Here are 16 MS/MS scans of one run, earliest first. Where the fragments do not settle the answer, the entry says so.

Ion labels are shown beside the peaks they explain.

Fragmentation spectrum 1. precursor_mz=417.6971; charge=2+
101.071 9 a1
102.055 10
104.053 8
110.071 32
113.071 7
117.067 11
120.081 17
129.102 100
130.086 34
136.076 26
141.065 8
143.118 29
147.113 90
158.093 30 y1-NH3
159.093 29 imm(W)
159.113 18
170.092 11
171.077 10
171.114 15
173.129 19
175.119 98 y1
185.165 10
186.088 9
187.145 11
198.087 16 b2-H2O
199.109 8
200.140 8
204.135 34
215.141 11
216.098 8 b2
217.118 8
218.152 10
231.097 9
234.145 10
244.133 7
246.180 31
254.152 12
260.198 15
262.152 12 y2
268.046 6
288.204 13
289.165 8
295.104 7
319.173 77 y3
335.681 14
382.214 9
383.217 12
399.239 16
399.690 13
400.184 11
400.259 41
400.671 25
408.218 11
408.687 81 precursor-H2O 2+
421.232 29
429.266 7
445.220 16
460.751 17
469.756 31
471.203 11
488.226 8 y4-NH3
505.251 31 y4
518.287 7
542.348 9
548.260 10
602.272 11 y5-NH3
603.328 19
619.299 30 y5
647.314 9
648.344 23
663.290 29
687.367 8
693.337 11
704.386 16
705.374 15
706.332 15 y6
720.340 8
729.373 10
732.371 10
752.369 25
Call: QSNWGSR (prob. 99%)
Calculated monoisotopic mass: 833.3780 Da
Bond coverage: 6 of 6
Residues whose order the peaks leave open: none

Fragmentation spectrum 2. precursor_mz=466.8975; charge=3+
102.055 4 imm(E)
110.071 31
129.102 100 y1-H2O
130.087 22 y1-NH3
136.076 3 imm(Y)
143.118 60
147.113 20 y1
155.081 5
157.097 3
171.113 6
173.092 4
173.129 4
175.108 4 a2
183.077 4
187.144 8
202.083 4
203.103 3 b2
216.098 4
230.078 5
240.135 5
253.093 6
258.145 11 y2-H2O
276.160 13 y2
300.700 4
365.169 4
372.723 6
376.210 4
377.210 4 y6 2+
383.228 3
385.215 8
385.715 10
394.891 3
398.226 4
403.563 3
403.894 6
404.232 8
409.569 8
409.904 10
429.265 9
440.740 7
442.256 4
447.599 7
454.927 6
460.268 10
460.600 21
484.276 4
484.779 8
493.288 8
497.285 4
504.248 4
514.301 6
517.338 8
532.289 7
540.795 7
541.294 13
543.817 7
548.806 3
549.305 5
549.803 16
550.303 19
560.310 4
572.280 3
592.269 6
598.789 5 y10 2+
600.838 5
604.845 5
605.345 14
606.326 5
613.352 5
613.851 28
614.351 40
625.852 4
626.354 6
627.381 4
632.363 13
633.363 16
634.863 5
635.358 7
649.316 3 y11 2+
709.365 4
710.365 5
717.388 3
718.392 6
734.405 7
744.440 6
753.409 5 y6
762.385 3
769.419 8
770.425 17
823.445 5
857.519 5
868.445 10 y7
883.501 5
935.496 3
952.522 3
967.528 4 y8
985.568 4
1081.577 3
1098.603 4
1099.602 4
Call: TTDNVDSYKVEK (prob. 90%)
Calculated monoisotopic mass: 1397.6674 Da
Bond coverage: 7 of 11
Residues whose order the peaks leave open: D3-N4, S7-V10

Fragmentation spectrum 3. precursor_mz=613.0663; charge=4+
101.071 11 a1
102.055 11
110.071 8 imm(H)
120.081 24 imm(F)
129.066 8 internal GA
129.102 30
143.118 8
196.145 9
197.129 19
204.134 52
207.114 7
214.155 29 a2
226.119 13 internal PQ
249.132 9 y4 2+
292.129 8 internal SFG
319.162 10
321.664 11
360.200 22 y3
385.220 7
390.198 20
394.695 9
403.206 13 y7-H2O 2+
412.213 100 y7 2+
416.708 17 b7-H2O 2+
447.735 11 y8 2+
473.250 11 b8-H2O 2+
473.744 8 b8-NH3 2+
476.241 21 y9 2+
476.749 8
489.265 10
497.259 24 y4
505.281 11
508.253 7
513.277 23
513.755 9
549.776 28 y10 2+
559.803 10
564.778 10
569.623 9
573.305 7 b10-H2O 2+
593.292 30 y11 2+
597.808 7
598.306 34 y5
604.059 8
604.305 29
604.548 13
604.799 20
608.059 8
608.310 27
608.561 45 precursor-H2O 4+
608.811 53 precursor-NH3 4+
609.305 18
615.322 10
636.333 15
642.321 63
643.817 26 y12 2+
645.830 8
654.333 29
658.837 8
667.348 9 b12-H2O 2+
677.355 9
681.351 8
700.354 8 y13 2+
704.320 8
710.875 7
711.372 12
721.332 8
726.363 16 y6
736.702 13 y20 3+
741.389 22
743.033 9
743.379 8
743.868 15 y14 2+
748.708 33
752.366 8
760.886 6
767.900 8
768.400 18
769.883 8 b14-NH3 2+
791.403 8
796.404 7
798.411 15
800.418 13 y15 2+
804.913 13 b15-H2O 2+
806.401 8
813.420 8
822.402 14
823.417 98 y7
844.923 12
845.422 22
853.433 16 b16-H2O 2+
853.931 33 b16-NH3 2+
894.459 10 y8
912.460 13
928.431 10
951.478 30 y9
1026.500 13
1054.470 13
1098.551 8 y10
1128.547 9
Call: QINDNHKLSLTSFGAPQTHGQR (prob. 99%)
Calculated monoisotopic mass: 2448.2258 Da
Bond coverage: 14 of 21
Residues whose order the peaks leave open: Q1-I2, N3-K7, G20-R22

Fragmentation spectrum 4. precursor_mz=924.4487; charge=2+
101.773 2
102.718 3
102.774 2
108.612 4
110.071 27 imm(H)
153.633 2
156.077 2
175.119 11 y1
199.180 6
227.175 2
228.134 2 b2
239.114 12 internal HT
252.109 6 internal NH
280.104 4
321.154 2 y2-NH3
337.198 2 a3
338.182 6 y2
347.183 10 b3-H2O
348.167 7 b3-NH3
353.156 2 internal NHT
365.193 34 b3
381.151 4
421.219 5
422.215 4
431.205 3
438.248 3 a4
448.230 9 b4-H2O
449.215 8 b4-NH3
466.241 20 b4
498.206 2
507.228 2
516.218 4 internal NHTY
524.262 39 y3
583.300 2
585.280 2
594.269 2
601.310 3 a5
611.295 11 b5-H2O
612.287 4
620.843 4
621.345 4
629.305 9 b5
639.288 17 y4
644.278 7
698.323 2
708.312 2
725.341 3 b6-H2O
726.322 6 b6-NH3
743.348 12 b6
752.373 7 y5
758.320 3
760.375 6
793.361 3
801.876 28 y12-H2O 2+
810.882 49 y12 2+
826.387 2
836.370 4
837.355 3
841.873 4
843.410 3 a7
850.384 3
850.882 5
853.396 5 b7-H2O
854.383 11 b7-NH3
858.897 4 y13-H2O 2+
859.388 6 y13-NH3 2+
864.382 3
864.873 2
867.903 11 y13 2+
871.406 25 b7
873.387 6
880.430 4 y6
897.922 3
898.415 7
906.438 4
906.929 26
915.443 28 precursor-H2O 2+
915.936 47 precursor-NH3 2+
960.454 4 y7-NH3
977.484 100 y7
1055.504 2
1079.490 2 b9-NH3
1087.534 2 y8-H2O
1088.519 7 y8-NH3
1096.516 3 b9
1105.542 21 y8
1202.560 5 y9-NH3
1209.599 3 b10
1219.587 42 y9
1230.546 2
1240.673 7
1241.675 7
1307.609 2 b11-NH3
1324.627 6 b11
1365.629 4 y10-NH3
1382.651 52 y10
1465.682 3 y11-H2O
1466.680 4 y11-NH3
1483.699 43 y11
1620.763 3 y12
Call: LNHTYNQPQIDWYR (prob. 99%)
Calculated monoisotopic mass: 1846.8751 Da
Bond coverage: 13 of 13
Residues whose order the peaks leave open: none

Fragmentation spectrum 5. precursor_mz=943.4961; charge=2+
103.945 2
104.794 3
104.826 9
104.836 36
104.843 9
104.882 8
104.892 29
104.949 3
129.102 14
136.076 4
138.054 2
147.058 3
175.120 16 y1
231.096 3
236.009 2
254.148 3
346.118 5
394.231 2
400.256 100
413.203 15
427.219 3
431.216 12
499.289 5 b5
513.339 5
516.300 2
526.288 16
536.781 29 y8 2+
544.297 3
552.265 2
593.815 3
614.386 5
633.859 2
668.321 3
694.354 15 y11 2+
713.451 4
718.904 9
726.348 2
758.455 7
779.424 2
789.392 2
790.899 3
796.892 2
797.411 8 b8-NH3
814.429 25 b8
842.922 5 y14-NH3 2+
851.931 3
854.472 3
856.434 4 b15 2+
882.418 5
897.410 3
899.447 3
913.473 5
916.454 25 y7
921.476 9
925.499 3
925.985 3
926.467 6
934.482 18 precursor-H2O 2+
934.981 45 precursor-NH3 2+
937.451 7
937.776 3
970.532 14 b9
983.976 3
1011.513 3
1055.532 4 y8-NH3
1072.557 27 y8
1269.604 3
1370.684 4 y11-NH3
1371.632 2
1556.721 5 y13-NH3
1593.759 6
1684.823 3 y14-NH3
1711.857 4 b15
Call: ALKGETVDRPPVWMMR (prob. 90%)
Calculated monoisotopic mass: 1884.9702 Da
Bond coverage: 4 of 15
Residues whose order the peaks leave open: A1-E5, T6-D8, P10-M15

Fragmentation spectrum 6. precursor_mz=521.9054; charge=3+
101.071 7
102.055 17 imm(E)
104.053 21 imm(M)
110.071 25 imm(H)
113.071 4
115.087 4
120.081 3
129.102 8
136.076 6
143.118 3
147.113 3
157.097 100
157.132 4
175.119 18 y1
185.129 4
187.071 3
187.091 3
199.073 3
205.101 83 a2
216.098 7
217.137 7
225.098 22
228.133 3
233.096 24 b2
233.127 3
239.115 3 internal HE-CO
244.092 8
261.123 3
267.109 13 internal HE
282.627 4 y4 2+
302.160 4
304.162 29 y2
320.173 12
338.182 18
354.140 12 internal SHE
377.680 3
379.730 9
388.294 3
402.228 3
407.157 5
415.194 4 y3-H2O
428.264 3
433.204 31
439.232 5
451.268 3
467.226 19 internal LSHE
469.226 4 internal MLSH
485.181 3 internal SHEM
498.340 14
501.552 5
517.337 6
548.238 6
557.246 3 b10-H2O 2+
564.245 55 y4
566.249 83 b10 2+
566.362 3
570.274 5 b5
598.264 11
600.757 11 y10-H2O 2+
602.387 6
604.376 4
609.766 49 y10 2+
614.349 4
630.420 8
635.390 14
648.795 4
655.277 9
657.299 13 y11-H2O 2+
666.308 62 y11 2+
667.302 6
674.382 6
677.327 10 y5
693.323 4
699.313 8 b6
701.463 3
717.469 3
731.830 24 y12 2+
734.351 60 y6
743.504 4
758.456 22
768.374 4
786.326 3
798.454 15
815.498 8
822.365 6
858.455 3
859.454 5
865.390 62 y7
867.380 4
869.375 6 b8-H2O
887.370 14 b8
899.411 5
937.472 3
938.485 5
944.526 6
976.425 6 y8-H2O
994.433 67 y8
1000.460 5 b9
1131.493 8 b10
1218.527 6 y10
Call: TMLSHEMGLMEER (prob. 99%)
Calculated monoisotopic mass: 1562.6891 Da
Bond coverage: 11 of 12
Residues whose order the peaks leave open: S4-H5
Likely interfering peptide: HSLPEEELIEKLK (3+), giving y1 147.11, b2 225.10, b3 338.18, y3 388.29, y4 517.34, y5 630.42, b6 693.32, y6 743.50, b7 822.37

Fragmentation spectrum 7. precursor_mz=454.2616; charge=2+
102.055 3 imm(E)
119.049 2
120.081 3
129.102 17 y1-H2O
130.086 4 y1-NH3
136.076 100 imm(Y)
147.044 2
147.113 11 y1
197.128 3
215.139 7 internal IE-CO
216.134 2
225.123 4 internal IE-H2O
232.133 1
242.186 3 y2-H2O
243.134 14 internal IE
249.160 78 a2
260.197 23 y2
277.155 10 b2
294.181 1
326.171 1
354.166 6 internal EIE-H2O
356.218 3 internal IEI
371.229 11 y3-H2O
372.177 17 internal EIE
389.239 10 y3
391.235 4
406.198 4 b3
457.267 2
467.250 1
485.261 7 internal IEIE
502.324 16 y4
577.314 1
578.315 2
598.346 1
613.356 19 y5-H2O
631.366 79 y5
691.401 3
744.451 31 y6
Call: YIEIELK (prob. 99%)
Calculated monoisotopic mass: 906.5062 Da
Bond coverage: 6 of 6
Residues whose order the peaks leave open: none

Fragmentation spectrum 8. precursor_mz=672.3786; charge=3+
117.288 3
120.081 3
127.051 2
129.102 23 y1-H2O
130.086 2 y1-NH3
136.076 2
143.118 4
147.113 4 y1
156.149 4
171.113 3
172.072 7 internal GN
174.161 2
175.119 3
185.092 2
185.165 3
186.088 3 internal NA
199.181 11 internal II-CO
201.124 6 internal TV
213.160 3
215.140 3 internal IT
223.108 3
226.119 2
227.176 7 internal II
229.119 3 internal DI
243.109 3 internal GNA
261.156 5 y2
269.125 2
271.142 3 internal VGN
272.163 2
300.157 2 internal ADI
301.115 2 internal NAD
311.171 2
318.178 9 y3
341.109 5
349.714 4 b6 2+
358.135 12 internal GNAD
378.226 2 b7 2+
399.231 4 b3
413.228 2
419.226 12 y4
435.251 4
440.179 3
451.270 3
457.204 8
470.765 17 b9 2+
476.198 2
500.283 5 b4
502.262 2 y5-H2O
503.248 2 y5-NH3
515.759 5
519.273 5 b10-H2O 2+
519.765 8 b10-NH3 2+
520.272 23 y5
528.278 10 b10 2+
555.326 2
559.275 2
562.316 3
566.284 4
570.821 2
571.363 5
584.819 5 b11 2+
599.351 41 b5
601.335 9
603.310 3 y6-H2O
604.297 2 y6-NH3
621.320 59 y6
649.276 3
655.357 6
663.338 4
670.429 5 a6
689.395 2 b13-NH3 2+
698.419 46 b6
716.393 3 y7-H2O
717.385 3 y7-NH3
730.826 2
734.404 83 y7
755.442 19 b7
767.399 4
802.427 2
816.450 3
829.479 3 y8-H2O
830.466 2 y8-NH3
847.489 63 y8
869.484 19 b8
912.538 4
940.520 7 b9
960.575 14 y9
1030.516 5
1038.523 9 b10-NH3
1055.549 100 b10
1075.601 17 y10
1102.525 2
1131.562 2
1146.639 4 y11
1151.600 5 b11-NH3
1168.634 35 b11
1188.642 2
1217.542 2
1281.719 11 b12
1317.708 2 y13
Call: RLETVVGNADIIITTTGNK (prob. 99%)
Calculated monoisotopic mass: 2014.1059 Da
Bond coverage: 16 of 18
Residues whose order the peaks leave open: R1-E3

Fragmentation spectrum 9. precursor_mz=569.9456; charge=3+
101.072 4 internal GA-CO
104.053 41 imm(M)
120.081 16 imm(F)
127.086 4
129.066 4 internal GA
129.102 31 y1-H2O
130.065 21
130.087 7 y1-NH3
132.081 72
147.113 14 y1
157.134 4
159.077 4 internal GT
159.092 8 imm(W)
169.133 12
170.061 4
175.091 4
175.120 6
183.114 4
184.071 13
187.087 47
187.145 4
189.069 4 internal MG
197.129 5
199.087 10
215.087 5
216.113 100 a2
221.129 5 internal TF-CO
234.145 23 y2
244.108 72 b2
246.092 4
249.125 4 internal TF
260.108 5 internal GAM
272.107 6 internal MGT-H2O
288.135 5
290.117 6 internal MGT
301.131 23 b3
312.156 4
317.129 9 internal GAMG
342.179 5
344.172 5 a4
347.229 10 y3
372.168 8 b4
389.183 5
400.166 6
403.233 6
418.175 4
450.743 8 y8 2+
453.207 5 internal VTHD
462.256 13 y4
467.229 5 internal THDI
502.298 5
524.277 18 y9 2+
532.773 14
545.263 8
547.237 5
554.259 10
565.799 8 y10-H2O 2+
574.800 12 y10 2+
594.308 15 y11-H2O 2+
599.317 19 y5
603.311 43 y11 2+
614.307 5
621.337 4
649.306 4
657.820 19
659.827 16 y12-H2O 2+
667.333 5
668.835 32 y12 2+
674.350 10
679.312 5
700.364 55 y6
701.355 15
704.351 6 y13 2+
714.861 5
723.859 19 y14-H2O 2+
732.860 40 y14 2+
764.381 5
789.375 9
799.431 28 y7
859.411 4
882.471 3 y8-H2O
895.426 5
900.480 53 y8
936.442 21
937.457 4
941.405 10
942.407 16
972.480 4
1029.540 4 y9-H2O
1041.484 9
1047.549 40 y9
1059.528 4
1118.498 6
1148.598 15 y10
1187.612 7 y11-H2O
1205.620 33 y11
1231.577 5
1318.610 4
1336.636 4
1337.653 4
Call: GWGAMGTFTVTHDISK (prob. 99%)
Calculated monoisotopic mass: 1706.8086 Da
Bond coverage: 14 of 15
Residues whose order the peaks leave open: G1-W2

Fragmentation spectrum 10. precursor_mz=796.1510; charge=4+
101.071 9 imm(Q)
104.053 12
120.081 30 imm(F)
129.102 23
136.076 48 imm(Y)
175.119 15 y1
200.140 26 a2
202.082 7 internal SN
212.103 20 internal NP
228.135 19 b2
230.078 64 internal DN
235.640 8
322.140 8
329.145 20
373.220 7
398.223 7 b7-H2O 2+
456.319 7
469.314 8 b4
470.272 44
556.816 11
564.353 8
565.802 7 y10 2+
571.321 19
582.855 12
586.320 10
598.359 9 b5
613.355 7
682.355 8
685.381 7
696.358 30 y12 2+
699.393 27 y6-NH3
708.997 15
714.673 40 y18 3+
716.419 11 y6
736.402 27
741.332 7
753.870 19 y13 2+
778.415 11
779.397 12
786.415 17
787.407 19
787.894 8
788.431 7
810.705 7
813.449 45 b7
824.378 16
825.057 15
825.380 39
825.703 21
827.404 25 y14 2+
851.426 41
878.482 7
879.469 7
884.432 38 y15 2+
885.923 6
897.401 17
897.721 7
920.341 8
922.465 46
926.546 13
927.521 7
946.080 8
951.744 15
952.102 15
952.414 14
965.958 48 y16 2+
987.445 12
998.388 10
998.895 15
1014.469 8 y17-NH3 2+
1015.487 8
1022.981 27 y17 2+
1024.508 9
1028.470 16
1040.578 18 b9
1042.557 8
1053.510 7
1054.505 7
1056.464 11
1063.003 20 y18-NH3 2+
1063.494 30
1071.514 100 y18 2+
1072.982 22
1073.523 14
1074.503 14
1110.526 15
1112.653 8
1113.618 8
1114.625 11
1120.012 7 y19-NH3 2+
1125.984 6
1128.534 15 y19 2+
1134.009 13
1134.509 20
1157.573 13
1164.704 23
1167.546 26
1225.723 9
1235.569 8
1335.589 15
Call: NIKIESQLNPNYNFDNFLEGDSNRLAR (prob. 99%)
Calculated monoisotopic mass: 3180.5588 Da
Bond coverage: 15 of 26
Residues whose order the peaks leave open: N1-I2, K3-I4, S6-Q7, N16-F17, L18-D21, S22-A26

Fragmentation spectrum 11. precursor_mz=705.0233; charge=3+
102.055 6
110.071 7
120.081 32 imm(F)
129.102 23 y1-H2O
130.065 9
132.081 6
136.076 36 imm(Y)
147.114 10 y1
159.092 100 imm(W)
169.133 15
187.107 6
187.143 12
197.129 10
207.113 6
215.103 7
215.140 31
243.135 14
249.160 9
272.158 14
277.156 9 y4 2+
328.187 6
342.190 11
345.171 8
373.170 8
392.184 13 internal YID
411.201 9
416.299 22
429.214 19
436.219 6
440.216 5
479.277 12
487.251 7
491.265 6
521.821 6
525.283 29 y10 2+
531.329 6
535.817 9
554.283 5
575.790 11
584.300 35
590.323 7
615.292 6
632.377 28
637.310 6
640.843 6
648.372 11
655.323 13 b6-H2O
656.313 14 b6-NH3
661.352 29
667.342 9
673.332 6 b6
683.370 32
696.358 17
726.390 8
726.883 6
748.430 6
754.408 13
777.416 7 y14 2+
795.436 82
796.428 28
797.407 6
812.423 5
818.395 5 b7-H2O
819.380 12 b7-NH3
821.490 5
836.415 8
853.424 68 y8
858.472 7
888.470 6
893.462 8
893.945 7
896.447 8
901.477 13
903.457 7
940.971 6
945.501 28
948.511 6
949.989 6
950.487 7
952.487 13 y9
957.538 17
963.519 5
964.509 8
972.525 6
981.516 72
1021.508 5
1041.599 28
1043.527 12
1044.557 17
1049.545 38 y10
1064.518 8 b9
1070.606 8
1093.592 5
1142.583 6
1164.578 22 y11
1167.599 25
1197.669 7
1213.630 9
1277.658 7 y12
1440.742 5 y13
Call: WGNTTIYIDPVGGADMFKK (prob. 99%)
Calculated monoisotopic mass: 2112.0350 Da
Bond coverage: 9 of 18
Residues whose order the peaks leave open: W1-T5, G12-D15, M16-K18
Likely interfering peptide: KKFPELDVIVGNIATAEAAK (3+), giving y7 661.35, b7 858.47, y10 945.50, b8 957.54

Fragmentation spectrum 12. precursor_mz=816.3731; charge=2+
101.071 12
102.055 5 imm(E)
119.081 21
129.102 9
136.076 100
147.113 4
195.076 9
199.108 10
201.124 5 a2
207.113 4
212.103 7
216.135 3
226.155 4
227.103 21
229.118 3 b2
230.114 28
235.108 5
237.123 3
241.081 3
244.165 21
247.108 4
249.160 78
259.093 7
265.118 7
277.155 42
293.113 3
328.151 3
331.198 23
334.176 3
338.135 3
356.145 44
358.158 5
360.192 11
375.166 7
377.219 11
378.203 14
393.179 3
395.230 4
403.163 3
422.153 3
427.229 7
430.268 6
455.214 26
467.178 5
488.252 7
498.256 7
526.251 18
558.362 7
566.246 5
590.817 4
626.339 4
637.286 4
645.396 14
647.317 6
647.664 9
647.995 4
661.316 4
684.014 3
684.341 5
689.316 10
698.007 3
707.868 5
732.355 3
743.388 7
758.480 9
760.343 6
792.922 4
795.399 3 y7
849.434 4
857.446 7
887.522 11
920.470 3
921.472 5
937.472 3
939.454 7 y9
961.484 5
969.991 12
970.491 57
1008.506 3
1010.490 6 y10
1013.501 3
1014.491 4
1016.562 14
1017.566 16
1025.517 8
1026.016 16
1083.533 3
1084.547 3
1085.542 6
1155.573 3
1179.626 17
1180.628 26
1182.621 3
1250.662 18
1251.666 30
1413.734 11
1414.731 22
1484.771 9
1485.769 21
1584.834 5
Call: DIFDMAGSGFESTVR (prob. 90%)
Calculated monoisotopic mass: 1630.7297 Da
Bond coverage: 4 of 14
Residues whose order the peaks leave open: D1-I2, F3-M5, G7-S8, G9-R15
Likely interfering peptide: LYTQPEEVAYAYEELSKVSPK (3+), giving y1 147.11, y2 244.17, b2 277.16, y3 331.20, b3 378.20, y4 430.27, y5 558.36, y6 645.40, b6 732.36, y7 758.48, y8 887.52, y9 1016.56, y10 1179.63, y11 1250.66, y12 1413.73, y13 1484.77

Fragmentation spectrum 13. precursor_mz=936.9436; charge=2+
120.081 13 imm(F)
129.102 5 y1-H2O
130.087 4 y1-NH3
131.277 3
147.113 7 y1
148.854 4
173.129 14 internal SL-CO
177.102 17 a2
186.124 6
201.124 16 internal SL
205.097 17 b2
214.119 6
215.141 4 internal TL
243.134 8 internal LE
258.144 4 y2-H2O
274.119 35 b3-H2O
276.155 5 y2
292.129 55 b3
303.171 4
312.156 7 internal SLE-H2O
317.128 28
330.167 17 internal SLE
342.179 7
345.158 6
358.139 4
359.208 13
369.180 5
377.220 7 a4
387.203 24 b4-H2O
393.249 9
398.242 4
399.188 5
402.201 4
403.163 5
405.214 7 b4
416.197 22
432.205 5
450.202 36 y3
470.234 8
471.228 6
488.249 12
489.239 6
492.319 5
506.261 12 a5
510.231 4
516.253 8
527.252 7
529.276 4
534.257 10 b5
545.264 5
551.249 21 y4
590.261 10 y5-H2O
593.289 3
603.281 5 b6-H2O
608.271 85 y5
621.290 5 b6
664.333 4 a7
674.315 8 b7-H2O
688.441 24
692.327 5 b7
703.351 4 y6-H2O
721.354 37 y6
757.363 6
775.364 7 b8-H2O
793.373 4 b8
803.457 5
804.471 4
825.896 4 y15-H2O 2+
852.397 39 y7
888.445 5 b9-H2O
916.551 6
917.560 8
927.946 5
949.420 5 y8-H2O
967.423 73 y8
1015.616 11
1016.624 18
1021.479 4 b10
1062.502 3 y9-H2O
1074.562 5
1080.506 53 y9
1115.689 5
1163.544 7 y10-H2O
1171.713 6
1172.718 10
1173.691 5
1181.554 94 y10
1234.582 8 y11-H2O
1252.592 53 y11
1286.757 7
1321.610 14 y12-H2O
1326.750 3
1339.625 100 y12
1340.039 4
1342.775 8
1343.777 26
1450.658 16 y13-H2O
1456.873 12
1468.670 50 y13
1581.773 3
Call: GFSLESATLDMLGTC[+71.0371]EK (prob. 90%)
Likely interfering peptide: AMNVIGNGVVIDPVVFVK (2+), giving b3 317.13, y3 393.25, b4 416.20, y4 492.32, y6 688.44, b8 757.36, y8 916.55, y9 1015.62, y11 1171.71, y13 1342.78

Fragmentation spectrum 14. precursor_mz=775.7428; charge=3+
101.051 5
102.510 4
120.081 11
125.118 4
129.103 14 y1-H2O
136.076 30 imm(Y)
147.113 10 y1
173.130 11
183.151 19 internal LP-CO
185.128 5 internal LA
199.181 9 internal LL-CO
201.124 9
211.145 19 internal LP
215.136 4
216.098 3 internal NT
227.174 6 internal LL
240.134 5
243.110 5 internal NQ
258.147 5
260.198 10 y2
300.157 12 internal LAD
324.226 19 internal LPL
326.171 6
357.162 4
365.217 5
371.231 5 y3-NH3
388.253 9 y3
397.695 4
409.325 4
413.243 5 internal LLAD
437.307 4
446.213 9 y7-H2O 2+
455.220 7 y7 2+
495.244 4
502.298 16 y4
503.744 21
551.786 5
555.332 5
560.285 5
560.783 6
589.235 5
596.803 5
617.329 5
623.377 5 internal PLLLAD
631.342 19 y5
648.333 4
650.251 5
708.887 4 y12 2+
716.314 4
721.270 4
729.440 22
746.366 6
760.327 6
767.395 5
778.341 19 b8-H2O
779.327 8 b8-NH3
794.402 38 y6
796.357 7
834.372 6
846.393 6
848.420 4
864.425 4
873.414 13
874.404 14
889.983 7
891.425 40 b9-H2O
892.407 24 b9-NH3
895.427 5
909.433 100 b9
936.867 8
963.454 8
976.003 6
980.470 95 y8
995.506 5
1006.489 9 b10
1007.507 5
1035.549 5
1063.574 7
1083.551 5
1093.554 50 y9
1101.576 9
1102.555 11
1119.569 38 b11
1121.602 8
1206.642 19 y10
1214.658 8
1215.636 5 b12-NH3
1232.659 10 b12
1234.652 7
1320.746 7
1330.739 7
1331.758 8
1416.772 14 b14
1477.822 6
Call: YGNTTSATLPLLLADYENQLK (prob. 99%)
Calculated monoisotopic mass: 2324.1900 Da
Bond coverage: 12 of 20
Residues whose order the peaks leave open: Y1-L9

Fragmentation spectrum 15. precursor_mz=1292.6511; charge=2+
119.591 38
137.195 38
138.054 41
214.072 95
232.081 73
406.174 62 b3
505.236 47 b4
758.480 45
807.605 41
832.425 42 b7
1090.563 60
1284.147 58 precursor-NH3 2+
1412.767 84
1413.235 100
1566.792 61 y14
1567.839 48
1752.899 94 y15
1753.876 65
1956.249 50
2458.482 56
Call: YNQVIDVWTSTNAMLTELAMKR (prob. 60%)

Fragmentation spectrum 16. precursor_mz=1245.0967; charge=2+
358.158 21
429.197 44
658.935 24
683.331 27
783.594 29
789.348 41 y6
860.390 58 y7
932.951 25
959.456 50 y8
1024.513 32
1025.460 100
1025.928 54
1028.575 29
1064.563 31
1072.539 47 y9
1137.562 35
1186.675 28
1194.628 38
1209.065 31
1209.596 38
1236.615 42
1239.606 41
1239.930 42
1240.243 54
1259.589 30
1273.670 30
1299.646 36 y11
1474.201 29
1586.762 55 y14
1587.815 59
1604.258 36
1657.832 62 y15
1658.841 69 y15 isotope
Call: GMGGAMDLVASAENIIVAMMHTNR (prob. 90%)
Calculated monoisotopic mass: 2488.1695 Da
Bond coverage: 7 of 23
Residues whose order the peaks leave open: G1-V9, S11-E13, N14-I15, M19-R24

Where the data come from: Species listed for the study: Cellulophaga lytica and Pseudosulfitobacter pseudonitzschiae. Sample details: material: cells from agar colonies; medium: RMAR agar (1.2% agar). The digest was prepared with trypsin. For these measurements the instrument was Orbitrap Exploris 480 and fragmentation was done by HCD.